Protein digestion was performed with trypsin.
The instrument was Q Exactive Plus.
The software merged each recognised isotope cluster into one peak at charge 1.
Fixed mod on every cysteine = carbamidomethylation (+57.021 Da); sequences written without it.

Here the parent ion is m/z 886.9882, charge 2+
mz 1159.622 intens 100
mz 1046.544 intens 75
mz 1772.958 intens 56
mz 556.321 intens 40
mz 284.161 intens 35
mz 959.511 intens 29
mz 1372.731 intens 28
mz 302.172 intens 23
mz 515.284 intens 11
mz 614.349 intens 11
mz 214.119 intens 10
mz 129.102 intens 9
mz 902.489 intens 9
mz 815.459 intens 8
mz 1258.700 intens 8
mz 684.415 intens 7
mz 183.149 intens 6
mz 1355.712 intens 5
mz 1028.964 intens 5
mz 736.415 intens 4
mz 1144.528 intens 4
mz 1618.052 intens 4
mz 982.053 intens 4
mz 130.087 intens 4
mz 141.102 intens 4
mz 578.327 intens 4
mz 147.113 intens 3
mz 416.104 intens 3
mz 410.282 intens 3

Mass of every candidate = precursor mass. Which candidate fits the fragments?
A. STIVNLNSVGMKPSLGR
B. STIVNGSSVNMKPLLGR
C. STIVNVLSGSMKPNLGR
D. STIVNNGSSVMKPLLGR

C; STIVNVLSGSMKPNLGR. Matched b and y ions stand at 5 for A, 5 for B, 13 for C and 5 for D.

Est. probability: 0.99
Peak identities:
1159.622	y11+
1046.544	y10+
556.321	y5+
284.161	b3-H2O+
959.511	y9+
1372.731	y13+
302.172	b3+
515.284	b5+
614.349	b6+
214.119	int. VN
902.489	y8+
815.459	y7+
1258.700	y12+
684.415	y6+
1355.712	y13-NH3+
736.415	y14++